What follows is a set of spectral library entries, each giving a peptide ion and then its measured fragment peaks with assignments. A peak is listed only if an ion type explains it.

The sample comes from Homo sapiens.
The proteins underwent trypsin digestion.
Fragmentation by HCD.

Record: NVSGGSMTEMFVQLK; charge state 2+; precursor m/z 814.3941
(101.072,40) imm. Q,
(120.081,48) imm. F,
(129.102,52) y1-18,
(130.087,35) y1-17,
(147.113,65) y1,
(186.124,1000) a2,
(202.080,46) SGG internal,
(214.118,381) b2,
(301.150,65) b3,
(370.246,50) y3-18,
(388.254,64) y3,
(487.324,75) y4,
(765.430,149) y6,
(995.522,197) y8,
(1126.566,44) y9,
(1270.604,69) y11,
(1327.624,153) y12,
(1414.666,376) y13
Match confidence: 99%